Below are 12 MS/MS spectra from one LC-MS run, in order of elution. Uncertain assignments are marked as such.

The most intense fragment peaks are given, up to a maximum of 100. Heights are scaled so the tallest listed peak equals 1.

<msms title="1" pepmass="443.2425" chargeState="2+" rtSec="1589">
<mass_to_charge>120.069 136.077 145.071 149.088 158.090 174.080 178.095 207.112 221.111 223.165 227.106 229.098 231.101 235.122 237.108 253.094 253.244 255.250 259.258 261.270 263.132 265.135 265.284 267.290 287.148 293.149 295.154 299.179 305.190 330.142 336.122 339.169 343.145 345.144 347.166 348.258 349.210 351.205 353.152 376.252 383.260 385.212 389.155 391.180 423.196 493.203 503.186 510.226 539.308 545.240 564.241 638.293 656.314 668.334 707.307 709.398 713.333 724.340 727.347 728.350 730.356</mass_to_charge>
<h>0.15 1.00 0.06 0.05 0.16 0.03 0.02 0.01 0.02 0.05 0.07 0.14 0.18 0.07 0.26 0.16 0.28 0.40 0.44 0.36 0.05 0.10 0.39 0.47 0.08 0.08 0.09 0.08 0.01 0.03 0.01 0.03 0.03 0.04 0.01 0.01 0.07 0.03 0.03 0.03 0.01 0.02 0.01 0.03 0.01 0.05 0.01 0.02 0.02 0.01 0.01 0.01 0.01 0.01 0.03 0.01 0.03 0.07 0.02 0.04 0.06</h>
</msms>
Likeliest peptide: not identified

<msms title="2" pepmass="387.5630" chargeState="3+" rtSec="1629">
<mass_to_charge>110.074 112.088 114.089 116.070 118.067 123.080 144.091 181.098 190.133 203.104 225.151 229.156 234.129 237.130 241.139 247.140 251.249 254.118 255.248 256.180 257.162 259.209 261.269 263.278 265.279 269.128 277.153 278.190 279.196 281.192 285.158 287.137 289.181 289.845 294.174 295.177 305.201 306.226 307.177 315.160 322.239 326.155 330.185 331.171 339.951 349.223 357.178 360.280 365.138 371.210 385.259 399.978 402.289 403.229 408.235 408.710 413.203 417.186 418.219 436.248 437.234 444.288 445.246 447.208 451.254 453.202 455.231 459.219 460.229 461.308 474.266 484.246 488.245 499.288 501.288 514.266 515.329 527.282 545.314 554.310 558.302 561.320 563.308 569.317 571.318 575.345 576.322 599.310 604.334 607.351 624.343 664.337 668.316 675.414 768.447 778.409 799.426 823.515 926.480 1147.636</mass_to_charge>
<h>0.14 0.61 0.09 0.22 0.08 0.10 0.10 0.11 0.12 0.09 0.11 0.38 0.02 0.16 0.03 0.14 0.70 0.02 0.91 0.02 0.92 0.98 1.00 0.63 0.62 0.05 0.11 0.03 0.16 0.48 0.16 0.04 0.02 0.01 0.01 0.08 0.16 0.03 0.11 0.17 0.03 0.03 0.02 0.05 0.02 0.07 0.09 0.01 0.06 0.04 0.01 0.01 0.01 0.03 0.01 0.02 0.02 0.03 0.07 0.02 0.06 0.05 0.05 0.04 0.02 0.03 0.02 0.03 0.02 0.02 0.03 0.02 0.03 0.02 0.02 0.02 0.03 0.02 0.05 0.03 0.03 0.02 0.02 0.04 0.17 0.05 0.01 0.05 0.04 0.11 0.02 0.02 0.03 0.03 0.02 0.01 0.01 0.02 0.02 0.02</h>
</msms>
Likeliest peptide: no reliable match

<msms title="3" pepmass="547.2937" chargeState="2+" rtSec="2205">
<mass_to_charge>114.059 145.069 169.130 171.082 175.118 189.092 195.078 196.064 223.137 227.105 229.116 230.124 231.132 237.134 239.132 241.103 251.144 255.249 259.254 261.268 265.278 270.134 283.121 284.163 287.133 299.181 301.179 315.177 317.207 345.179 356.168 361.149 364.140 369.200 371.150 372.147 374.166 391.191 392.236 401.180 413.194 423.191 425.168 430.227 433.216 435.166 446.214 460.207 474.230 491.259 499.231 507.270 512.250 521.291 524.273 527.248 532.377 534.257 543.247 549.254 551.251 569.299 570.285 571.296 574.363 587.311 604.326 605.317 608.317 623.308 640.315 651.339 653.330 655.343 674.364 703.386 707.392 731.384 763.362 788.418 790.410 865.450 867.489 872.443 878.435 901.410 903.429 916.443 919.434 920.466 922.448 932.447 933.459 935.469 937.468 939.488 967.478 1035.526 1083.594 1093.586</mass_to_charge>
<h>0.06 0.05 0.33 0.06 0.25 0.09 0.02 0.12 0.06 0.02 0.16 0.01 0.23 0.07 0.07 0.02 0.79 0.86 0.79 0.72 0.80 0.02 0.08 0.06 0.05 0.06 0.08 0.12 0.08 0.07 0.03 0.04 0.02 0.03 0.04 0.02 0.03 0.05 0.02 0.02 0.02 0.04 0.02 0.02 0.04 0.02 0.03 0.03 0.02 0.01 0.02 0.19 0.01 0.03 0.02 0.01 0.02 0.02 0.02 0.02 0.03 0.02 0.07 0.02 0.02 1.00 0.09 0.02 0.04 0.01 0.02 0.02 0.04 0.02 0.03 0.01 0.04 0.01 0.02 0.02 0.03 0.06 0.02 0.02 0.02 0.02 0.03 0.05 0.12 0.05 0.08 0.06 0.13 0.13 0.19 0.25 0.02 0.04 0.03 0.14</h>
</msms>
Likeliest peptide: none found

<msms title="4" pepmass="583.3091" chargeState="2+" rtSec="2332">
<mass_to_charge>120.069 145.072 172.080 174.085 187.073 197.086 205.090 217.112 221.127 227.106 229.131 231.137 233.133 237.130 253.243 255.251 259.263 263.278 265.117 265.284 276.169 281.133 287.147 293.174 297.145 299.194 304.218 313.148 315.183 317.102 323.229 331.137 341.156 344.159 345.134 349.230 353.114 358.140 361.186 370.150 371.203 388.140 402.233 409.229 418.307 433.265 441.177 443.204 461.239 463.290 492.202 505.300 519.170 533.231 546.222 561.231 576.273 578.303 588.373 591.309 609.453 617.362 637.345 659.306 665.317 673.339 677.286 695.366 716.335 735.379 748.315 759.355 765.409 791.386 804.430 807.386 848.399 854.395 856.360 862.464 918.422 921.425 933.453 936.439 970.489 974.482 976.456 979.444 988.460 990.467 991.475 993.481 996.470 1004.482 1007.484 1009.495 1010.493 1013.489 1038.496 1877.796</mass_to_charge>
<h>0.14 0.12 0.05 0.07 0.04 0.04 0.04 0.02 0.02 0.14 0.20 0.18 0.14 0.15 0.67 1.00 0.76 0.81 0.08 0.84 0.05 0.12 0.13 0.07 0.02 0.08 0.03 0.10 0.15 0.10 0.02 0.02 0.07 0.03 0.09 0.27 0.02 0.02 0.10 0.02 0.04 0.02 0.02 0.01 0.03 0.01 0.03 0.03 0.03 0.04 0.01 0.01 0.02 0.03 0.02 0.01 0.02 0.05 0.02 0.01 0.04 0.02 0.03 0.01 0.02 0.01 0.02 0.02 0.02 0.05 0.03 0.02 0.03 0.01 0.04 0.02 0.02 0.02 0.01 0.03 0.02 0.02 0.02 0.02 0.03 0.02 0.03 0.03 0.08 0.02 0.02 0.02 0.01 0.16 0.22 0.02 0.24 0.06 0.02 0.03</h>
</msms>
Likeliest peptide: [+304.2071]-LAGSGDGER
Conf.: more likely than not
Peak assignments:
361.186 y3
533.231 y5
677.286 y7
748.315 y8
862.464 b7
344.159 y3-NH3

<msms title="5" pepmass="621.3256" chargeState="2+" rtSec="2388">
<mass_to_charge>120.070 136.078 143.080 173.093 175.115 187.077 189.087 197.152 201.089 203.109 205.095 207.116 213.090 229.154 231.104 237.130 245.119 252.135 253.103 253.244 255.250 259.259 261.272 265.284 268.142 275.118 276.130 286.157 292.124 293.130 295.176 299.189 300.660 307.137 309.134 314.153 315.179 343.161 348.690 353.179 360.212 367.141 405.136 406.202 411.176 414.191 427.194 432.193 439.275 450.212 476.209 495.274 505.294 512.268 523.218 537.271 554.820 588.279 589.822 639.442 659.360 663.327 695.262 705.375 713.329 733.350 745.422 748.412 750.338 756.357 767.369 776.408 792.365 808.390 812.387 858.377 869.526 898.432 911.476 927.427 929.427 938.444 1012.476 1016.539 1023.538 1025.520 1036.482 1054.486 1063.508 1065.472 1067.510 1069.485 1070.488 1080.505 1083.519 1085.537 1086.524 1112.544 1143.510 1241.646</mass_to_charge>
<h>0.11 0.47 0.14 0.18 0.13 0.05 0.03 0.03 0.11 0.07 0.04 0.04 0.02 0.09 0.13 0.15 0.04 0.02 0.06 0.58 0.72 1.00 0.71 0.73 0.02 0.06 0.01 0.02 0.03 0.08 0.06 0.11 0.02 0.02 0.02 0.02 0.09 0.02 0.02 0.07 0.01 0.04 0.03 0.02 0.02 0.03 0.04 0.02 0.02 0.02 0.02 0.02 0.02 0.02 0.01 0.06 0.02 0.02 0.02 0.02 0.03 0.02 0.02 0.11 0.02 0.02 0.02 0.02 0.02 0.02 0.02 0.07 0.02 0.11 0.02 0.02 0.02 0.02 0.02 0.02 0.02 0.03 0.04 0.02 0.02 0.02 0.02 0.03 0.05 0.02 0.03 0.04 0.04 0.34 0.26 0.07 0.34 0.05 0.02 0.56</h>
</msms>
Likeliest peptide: no peptide assigned

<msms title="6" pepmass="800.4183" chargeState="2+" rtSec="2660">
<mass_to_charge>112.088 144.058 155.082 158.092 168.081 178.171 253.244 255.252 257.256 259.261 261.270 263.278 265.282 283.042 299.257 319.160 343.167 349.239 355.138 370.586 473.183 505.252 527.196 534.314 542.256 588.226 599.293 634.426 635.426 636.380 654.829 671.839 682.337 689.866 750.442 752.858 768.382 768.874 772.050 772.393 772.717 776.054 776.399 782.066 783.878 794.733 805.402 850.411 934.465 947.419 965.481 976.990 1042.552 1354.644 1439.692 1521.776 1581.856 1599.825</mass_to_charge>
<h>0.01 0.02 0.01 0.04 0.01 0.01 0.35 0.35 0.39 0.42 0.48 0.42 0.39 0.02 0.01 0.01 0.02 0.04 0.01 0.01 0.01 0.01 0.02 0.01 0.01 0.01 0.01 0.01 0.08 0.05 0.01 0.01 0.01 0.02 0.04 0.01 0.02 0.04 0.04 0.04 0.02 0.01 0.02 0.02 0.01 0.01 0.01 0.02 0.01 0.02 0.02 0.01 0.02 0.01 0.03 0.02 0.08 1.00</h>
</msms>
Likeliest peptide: no confident match

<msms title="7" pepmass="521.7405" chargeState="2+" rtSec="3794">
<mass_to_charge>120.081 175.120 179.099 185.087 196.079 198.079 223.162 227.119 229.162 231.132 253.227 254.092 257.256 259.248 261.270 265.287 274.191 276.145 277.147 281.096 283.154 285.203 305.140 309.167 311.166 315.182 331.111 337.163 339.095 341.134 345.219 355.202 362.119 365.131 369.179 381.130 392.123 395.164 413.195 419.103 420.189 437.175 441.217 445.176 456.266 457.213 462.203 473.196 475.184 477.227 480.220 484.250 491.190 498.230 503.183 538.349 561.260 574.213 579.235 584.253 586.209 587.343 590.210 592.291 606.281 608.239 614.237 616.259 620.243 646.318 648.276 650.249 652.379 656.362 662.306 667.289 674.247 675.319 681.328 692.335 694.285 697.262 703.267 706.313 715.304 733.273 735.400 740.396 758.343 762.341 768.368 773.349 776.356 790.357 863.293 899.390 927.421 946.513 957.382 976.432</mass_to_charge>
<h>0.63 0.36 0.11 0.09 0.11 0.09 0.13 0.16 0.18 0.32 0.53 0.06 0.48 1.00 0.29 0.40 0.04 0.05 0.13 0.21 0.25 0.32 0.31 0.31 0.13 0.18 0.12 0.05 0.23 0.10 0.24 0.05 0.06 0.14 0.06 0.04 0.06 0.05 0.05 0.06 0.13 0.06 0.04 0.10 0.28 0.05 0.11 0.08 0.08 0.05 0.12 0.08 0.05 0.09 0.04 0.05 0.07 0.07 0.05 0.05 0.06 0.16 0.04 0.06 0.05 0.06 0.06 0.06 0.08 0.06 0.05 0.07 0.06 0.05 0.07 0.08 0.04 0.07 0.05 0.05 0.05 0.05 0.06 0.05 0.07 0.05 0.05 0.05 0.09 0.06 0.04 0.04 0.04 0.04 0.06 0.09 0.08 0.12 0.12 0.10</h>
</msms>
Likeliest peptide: no reliable match

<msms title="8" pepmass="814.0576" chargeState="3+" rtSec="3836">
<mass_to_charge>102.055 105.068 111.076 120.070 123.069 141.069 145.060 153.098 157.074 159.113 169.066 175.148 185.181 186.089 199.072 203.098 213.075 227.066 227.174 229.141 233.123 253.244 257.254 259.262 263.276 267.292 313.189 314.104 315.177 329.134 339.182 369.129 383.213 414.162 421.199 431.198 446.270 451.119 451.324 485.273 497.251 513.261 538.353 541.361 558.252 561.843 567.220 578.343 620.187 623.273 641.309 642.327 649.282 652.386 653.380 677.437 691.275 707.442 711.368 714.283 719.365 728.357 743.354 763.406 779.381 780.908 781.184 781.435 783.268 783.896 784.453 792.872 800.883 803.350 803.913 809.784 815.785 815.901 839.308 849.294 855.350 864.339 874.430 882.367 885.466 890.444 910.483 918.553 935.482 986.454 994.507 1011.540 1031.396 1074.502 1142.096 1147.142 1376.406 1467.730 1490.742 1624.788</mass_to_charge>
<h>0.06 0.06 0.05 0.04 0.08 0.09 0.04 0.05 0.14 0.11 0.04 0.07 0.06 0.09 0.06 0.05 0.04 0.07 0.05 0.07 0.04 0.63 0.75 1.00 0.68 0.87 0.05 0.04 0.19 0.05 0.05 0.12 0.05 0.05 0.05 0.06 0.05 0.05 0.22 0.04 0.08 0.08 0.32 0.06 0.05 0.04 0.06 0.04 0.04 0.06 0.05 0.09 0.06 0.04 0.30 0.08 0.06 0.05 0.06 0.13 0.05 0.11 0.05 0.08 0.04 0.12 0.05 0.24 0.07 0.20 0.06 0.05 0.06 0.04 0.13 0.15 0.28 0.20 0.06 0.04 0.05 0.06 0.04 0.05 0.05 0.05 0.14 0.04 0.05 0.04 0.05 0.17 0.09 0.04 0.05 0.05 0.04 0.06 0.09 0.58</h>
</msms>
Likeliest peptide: no reliable match

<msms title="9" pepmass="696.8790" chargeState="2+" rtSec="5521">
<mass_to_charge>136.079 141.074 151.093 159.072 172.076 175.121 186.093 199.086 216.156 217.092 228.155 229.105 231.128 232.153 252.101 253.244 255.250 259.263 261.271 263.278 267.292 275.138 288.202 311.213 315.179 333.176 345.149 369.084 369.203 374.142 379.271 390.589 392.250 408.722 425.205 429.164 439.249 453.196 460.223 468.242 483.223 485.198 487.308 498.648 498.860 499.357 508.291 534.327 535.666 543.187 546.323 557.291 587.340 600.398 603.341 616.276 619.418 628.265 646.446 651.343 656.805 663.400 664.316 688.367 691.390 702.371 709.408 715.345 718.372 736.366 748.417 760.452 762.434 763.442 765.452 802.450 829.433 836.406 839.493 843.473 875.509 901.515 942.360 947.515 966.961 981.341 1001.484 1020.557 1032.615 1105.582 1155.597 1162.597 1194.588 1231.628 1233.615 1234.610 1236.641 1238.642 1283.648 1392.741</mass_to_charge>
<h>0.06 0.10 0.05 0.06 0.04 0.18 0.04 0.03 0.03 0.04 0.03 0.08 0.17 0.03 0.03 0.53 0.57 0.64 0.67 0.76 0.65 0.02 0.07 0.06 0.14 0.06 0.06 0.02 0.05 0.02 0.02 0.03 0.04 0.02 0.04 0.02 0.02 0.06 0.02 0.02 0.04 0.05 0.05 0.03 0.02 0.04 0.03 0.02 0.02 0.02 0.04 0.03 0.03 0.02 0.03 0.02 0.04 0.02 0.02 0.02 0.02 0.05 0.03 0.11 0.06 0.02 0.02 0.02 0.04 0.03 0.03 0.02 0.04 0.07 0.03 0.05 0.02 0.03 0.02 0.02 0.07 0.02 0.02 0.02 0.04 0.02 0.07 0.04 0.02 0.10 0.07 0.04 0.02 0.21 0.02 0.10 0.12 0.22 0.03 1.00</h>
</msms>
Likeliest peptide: no confident match

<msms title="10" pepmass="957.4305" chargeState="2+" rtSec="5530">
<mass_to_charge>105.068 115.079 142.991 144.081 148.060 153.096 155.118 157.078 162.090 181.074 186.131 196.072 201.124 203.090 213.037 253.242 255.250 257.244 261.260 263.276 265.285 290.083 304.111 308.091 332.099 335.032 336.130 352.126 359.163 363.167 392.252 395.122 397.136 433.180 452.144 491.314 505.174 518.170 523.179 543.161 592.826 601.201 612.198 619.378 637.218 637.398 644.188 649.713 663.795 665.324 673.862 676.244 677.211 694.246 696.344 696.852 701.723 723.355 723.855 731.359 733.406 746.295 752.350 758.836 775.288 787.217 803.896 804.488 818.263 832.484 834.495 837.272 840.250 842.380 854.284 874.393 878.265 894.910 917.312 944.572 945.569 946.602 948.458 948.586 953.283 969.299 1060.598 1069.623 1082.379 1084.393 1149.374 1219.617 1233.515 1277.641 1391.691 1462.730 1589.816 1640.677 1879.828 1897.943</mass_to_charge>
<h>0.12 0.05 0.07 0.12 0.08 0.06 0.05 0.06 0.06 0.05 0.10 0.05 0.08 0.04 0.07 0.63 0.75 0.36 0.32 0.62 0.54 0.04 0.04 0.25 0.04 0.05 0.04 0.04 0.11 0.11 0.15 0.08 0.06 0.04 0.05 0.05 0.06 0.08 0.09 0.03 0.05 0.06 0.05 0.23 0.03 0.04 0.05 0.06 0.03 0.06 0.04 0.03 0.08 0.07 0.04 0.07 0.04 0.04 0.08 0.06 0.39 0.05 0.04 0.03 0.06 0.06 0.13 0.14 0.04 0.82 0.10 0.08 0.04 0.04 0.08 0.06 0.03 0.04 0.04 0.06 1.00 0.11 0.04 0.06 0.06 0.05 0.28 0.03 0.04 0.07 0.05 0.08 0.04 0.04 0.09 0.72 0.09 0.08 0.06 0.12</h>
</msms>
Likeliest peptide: unknown

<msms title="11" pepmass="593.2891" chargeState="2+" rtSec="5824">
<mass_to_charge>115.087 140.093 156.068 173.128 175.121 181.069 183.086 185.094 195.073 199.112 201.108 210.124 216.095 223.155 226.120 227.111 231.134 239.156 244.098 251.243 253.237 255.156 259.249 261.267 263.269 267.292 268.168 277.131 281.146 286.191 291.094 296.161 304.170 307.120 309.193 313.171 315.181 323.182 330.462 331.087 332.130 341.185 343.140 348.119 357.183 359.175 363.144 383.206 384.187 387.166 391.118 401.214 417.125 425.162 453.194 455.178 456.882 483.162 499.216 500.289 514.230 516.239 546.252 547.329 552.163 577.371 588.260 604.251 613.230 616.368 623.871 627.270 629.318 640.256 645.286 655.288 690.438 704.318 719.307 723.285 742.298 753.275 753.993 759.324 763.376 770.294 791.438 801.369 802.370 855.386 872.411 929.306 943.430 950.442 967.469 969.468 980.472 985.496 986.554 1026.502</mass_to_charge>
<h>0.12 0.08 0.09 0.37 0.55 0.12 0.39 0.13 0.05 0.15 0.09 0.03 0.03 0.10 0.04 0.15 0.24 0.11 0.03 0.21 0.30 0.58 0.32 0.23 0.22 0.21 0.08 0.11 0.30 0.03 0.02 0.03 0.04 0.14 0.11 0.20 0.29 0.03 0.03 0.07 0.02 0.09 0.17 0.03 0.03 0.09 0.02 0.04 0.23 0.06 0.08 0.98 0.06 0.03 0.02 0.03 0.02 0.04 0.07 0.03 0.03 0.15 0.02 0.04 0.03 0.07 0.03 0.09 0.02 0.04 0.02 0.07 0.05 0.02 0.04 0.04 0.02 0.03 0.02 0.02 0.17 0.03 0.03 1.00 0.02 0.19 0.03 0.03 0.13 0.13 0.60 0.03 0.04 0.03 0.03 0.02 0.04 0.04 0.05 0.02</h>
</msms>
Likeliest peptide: [+42.0106]-ASLLNEDPER
Conf.: highly likely
Calculated monoisotopic mass: 1184.5673 Da
Protein: ADP-ribose glycohydrolase OARD1 (Oard1, G3I9V6)
Species: Cricetulus griseus
Peak assignments:
175.121 y1
401.214 y3
516.239 y4
645.286 y5
759.324 y6
872.411 y7
985.496 y8
383.206 y3-H2O
384.187 y3-NH3
499.216 y4-NH3
627.270 y5-H2O
742.298 y6-NH3
855.386 y7-NH3
967.469 y8-H2O
296.161 b3-H2O

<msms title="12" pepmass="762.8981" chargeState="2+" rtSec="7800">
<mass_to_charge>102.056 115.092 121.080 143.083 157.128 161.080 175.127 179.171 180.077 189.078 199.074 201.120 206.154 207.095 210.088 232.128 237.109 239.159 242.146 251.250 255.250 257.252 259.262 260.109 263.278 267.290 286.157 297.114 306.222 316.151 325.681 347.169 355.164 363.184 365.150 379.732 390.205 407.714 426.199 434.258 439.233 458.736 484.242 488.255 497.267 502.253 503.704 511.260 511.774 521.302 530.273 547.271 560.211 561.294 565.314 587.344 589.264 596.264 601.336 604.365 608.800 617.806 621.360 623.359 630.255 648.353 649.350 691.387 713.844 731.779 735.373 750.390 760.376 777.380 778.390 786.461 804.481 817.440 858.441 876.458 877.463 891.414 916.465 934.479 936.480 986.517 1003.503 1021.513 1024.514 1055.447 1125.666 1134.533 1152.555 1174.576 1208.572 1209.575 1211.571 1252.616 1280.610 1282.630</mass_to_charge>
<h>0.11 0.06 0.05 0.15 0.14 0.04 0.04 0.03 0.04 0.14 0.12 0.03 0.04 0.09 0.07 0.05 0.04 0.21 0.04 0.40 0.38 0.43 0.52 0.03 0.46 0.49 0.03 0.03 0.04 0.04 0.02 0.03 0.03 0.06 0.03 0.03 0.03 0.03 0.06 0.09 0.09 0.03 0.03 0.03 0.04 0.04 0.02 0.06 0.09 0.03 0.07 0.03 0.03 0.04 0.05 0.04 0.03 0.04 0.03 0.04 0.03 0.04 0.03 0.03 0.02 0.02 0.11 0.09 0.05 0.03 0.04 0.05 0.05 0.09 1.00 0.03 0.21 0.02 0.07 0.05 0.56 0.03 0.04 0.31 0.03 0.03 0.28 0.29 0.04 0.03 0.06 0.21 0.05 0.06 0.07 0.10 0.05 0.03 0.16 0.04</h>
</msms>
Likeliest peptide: not identified

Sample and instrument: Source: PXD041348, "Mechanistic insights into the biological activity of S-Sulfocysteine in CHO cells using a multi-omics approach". Organism(s): Cricetulus griseus. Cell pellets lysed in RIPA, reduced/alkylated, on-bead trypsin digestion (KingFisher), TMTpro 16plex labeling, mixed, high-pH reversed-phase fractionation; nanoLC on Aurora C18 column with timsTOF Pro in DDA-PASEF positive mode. Sample details: run type: fraction series; strain: CHO-K1 GS; material: cells; extract: tryptic peptides, high pH reversed-phase fraction; fraction: fraction 1. Proteins were subjected to digestion with trypsin. Instrument for these spectra: timsTOF Pro.